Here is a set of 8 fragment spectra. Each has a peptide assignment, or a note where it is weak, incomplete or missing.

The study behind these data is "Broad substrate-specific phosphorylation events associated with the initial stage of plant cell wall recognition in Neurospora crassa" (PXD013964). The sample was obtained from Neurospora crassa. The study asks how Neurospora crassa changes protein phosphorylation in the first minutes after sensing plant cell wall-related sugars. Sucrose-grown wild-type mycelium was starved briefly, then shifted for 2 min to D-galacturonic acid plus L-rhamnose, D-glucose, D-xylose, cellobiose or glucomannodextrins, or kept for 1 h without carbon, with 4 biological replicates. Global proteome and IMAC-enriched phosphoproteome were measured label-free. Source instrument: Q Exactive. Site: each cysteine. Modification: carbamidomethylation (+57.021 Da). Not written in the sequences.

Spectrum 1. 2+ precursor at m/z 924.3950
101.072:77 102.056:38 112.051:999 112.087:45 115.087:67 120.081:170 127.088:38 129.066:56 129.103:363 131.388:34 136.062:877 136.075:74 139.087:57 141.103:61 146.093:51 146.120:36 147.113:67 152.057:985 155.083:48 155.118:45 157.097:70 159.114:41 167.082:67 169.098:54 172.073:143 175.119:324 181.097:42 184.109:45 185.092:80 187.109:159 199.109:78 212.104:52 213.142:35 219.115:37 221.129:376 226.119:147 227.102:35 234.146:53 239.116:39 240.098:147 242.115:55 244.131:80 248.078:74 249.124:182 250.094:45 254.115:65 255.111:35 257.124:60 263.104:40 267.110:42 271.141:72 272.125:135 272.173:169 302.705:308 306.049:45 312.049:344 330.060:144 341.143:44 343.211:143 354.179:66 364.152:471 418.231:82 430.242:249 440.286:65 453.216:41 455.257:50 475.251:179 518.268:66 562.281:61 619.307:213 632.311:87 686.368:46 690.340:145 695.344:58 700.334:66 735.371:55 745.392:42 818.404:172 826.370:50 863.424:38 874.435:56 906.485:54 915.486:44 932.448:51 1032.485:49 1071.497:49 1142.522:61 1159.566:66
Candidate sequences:
  TFDVGAS(ph)SANGAAGSGPSSK (0.70)
  TFDVGASS(ph)ANGAAGSGPSSK (0.30)
Localization is not certain.
Peak assignments for the leading candidate:
  364.152 b3
  221.129 a2
  129.103 y1-H2O
  619.307 y7
  249.124 b2
  475.251 y5
  818.404 y10
  120.081 imm F
  690.340 y8
  272.125 internal-DVG
  418.231 y4
  147.113 y1
  562.281 y6
  257.124 internal-GAAG
  242.115 internal-SGP
  234.146 y2
  932.448 y11

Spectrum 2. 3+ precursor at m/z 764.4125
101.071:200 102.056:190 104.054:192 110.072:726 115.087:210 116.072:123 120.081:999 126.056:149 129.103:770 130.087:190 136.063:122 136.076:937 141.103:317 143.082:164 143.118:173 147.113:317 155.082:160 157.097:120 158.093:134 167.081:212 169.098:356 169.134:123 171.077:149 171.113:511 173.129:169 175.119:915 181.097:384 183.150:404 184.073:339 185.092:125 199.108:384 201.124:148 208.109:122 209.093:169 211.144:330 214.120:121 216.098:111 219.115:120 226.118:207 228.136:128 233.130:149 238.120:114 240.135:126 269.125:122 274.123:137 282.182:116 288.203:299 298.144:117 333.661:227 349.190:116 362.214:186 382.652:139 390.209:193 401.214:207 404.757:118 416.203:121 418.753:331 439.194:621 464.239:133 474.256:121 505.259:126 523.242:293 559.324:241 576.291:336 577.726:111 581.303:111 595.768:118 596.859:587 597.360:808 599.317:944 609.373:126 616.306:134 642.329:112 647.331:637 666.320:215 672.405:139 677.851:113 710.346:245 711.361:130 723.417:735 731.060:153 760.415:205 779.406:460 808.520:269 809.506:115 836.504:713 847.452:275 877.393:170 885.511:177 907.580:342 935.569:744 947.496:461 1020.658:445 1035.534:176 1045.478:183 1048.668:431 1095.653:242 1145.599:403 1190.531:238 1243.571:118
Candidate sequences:
  ERPLLNLVLPTPAPT(ph)PTPER (0.95)
Peak assignments:
  599.317 y5
  175.119 y1
  935.569 b8
  723.417 b6
  836.504 b7
  439.194 y7++
  947.496 y9-H3PO4
  779.406 y7-H3PO4
  1020.658 a9
  1048.668 b9
  1145.599 y11-H3PO4
  907.580 a8
  418.753 b7++
  523.242 y9++
  401.214 y3
  390.209 y7-H3PO4++
  102.056 a1
  362.214 b6++
  1045.478 y9
  877.393 y7
  672.405 b12++
  158.093 y1-NH3
  609.373 b5
  240.135 b4-NH3++
  269.125 b2-NH3
  474.256 y9-H3PO4++
  1243.571 y11
  581.303 y5-H2O

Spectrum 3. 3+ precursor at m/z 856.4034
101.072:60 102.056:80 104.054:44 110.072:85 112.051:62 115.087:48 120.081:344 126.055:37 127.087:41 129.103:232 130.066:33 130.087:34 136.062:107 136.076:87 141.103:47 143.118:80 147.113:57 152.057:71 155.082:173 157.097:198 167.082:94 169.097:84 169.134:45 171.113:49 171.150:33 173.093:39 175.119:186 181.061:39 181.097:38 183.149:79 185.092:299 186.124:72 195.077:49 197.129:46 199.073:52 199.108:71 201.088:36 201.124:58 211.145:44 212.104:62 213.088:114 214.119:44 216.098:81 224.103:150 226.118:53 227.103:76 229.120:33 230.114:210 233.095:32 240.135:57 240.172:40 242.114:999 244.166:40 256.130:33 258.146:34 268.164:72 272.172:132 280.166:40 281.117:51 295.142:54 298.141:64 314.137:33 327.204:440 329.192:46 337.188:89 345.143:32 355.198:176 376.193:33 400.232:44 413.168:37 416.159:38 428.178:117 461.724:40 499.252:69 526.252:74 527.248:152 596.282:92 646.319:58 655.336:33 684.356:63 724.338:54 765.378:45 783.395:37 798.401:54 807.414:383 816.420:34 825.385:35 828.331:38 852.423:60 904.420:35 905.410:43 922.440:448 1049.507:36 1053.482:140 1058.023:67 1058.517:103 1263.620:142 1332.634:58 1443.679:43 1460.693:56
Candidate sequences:
  SPGLPDTNVKQS(ph)PIMPTQGYSNR (0.98)
Peak assignments:
  242.114 b3
  922.440 y8
  327.204 a4
  185.092 b2
  230.114 internal-TQ
  157.097 a2
  175.119 y1
  355.198 b4
  155.082 internal-PG
  527.248 y9++
  224.103 b3-H2O
  1263.620 y11
  1053.482 y9
  428.178 internal-PDTN
  213.088 internal-PD
  1058.517 y19-H3PO4++ isotope
  167.082 b2-H2O
  596.282 y5
  337.188 b4-H2O
  136.076 imm Y
  216.098 internal-TN
  143.118 internal-GL-CO
  183.149 internal-LP-CO
  268.164 internal-PGL
  199.108 internal-PT
  1058.023 y19-H3PO4++
  212.104 internal-TQ-H2O
  101.072 imm Q
  1332.634 y12-H3PO4
  1460.693 y13-H3PO4
  724.338 y6
  171.113 internal-GL
  211.145 internal-LP
  214.119 a3
  104.054 imm M
  905.410 y8-NH3
  127.087 internal-PG-CO
  461.724 y8++
  181.097 internal-PT-H2O
  825.385 y7
  655.336 internal-PDTNVK
  314.137 internal-PDT
  376.193 y3

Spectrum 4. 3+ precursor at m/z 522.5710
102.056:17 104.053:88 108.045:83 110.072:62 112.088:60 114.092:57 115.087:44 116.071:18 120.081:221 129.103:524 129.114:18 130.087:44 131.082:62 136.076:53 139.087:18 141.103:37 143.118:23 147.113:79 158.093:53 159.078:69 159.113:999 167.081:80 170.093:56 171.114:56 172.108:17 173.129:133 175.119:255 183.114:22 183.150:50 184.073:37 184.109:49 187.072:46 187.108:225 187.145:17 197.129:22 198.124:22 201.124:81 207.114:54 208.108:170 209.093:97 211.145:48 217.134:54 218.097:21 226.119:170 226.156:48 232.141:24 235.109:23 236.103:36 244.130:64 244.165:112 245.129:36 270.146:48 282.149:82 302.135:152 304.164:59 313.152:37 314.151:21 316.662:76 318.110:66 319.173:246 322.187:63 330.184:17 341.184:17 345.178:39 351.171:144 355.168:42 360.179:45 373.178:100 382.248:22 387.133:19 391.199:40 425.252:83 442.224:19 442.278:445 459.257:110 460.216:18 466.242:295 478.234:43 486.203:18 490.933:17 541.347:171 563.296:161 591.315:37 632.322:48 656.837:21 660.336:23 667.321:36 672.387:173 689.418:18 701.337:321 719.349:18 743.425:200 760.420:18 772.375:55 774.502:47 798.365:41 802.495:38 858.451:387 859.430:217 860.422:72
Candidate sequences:
  DKFSLSASS(ph)PFGSR (0.90)
Peak assignments:
  466.242 y4
  175.119 y1
  319.173 y3
  120.081 imm F
  226.119 b2-H2O
  563.296 y5
  282.149 y5++
  316.662 y6-H3PO4++
  244.130 b2
  112.088 imm R-NH3
  158.093 y1-NH3
  632.322 y6-H3PO4
  360.179 y7-H3PO4++
  478.234 b4
  391.199 b3
  591.315 b5
  660.336 b6-H2O
  129.114 imm R
  719.349 y7-H3PO4
  460.216 b4-H2O

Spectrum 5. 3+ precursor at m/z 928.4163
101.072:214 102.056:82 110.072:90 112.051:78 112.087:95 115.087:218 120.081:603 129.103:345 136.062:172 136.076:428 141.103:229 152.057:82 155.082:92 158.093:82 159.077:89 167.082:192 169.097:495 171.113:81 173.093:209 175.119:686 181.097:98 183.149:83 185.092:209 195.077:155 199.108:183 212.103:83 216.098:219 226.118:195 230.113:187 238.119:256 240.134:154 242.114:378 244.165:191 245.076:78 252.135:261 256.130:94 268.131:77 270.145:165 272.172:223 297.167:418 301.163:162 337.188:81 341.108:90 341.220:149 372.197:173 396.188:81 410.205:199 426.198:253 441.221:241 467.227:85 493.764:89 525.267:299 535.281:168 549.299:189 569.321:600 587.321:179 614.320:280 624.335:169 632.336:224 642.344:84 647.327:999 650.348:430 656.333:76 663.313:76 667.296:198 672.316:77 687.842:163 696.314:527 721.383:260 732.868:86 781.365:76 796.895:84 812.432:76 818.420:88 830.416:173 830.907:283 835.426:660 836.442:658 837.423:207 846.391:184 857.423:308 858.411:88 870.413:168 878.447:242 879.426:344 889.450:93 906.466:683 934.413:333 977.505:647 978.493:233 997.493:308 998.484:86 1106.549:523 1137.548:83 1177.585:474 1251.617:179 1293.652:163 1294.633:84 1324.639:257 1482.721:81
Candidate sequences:
  SGRAS(ph)KPST(ph)PATGTFAEAANATTTTAR (0.55)
  SGRAS(ph)KPS(ph)TPATGTFAEAANATTTTAR (0.15)
  SGRASKPS(ph)T(ph)PATGTFAEAANATTTTAR (0.10)
  S(ph)GRASKPST(ph)PATGTFAEAANATTTTAR (0.05)
Localization is not certain.
Peak assignments for the leading candidate:
  175.119 y1
  906.466 y9
  835.426 y8
  836.442 y8 isotope
  977.505 y10
  120.081 imm F
  569.321 b6-H3PO4
  1106.549 y11
  1177.585 y12
  650.348 y6
  934.413 b9-H3PO4
  252.135 internal-PAT-H2O
  721.383 y7
  1324.639 y13
  426.198 b8++
  441.221 b5-H3PO4
  978.493 y10 isotope
  632.336 y6-H2O
  667.296 b6
  549.299 y5
  230.113 internal-ATG
  372.197 b4
  270.145 internal-PAT
  301.163 b3
  112.087 imm R-NH3
  889.450 y9-NH3
  732.868 y15-H2O++
  212.103 internal-ATG-H2O
  158.093 y1-NH3
  102.056 imm E
  1482.721 y15

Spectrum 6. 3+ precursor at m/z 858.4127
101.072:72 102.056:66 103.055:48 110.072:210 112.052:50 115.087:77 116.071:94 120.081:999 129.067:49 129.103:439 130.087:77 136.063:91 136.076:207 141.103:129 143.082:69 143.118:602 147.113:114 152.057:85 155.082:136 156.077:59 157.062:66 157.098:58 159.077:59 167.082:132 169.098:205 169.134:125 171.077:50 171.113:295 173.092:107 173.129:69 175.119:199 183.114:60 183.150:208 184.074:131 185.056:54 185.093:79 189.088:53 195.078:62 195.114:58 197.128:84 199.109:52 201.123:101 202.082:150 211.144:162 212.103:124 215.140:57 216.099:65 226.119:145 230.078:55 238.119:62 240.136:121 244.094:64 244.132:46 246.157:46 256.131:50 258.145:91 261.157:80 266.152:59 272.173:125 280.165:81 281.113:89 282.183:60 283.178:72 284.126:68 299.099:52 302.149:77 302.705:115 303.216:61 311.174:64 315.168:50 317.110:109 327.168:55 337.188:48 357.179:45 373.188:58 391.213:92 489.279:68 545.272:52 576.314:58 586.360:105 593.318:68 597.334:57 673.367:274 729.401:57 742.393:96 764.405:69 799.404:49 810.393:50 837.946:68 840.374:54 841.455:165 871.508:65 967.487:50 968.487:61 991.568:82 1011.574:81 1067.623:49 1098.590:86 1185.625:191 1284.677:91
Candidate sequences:
  GLSNDNSLFATAVSSGLVS(ph)PSGERK (0.99)
Peak assignments:
  120.081 imm F
  143.118 a2
  129.103 y1-H2O
  171.113 b2
  673.367 y6
  1185.625 y12-H3PO4
  841.455 y8-H3PO4
  226.119 internal-ATA-H2O
  240.136 b3-H2O
  147.113 y1
  317.110 internal-SND
  742.393 y7-H3PO4
  258.145 b3
  1284.677 y13-H3PO4
  1098.590 y11-H3PO4
  1011.574 y10-H3PO4
  130.087 y1-NH3
  764.405 y16-H3PO4++
  593.318 y12-H3PO4++
  489.279 y4
  837.946 y17-H3PO4++
  102.056 imm E
  303.216 y2
  576.314 y5
  840.374 y7
  299.099 internal-SND-H2O
  315.168 internal-LSN
  337.188 y6++
  244.132 internal-ATA

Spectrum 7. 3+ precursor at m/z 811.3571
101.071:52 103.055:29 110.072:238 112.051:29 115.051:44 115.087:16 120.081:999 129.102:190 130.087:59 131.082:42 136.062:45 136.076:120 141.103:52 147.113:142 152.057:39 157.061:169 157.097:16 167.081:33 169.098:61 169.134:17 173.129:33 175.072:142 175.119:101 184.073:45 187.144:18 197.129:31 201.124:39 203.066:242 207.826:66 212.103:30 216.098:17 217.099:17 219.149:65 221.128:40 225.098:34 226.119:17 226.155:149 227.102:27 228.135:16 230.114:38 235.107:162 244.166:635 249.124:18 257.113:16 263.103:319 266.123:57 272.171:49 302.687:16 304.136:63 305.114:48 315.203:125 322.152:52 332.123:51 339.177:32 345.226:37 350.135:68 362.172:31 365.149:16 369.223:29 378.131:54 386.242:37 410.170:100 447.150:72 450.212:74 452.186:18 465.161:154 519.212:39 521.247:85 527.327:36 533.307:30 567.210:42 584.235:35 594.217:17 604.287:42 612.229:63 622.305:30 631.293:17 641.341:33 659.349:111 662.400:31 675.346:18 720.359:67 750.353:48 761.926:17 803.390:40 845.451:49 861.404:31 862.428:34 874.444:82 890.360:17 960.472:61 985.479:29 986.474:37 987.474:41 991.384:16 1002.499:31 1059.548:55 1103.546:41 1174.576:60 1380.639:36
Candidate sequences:
  SDFDFVPSHQATQSQGS(ph)FAAPK (0.70)
  SDFDFVPSHQATQS(ph)QGSFAAPK (0.30)
Localization is not certain.
Peak assignments for the leading candidate:
  120.081 imm F
  244.166 y2
  263.103 internal-DF
  203.066 b2
  110.072 imm H
  129.102 y1-H2O
  235.107 internal-DF-CO
  465.161 b4
  226.155 y2-H2O
  147.113 y1
  175.072 a2
  315.203 y3
  659.349 y7-H3PO4
  410.170 internal-FDF
  521.247 internal-PSHQA
  874.444 y9-H3PO4
  450.212 internal-PSHQ
  447.150 b4-H2O
  350.135 b3
  720.359 y14-H3PO4++
  304.136 internal-PSH-H2O
  612.229 b5
  169.098 internal-AP
  1174.576 y12-H3PO4
  130.087 y1-NH3
  266.123 internal-HQ
  378.131 internal-DFD
  141.103 internal-AP-CO
  101.071 imm Q
  322.152 internal-PSH
  332.123 b3-H2O
  1103.546 y11-H3PO4
  230.114 internal-TQ
  386.242 y4
  584.235 a5
  225.098 internal-SH
  1002.499 y10-H3PO4
  362.172 internal-DFV
  197.129 internal-VP
  533.307 y5
  212.103 internal-TQ-H2O
  594.217 b5-H2O
  169.134 internal-VP-CO
  216.098 internal-QS

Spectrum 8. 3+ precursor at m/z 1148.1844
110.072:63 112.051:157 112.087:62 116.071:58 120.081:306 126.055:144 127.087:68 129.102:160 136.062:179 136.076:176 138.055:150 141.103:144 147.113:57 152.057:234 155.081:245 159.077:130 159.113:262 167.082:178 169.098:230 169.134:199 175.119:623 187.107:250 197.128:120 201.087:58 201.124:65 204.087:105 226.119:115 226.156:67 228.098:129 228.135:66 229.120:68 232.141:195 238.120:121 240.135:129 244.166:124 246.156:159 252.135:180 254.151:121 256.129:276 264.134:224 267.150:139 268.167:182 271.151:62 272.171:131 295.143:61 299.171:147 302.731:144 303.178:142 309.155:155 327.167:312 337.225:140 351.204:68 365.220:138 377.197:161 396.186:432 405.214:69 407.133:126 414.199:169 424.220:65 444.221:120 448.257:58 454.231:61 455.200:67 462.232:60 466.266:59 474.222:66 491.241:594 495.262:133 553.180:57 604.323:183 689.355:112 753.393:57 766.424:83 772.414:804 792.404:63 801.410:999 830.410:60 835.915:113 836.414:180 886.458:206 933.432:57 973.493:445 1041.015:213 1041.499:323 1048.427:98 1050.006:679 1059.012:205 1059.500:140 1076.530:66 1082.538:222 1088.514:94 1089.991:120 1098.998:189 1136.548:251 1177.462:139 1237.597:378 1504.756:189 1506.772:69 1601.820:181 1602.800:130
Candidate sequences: none found